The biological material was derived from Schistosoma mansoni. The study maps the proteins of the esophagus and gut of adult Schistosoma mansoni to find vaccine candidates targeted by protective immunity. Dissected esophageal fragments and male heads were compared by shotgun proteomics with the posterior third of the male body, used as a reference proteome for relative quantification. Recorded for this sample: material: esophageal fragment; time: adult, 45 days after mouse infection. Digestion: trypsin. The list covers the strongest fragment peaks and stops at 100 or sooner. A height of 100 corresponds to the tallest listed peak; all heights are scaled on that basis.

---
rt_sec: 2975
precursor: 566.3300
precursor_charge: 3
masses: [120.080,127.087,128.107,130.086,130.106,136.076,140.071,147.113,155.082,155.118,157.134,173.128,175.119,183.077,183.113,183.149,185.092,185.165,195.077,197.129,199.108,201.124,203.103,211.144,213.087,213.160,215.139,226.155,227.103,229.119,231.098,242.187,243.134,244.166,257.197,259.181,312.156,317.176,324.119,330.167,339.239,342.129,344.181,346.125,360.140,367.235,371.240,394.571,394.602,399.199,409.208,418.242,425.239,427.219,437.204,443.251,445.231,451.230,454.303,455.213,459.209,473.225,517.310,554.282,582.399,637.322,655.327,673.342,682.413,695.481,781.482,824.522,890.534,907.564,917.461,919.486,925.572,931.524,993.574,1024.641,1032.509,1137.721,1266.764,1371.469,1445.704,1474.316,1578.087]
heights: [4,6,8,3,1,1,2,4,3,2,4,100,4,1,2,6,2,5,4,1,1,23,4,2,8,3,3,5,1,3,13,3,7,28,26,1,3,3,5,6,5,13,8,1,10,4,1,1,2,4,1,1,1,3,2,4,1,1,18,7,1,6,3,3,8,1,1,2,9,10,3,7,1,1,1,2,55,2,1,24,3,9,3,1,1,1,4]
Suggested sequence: TVETELVTEIKPIPK
Chance of being right: 99%
Mods: none
Theoretical neutral mass: 1695.9659 Da
Mass error: +1.4 ppm
Share of listed intensity explained: 73%
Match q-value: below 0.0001
From protein: RNA helicase (A0A3Q0KVF3)
Protein positions: 392-406
Annotation: 130.086 [y1-17]; 147.113 [y1]; 173.128 [a2]; 183.113 [b2-18]; 183.149 [internal-PI-28]; 185.165 [internal-LV-28]; 201.124 [b2]; 203.103 [internal-ET-28]; 211.144 [internal-PI]; 213.087 [internal-ET-18]; 213.160 [internal-LV]; 215.139 [internal-EL-28]; 226.155 [y2-18]; 229.119 [internal-VE]; 231.098 [internal-ET]; 242.187 [internal-IK]; 243.134 [internal-EL]; 244.166 [y2]; 312.156 [b3-18]; 330.167 [b3]; 339.239 [y3-18]; 342.129 [internal-ETE-18]; 344.181 [internal-TEL]; 360.140 [internal-ETE]; 443.251 [internal-TELV]; 454.303 [y4]; 459.209 [internal-VETE]; 473.225 [internal-ETEL]; 582.399 [y5]; 655.327 [b6-18]; 673.342 [b6]; 695.481 [y6]; 824.522 [y7]; 907.564 [y8-18]; 925.572 [y8]; 1024.641 [y9]; 1137.721 [y10]; 1266.764 [y11]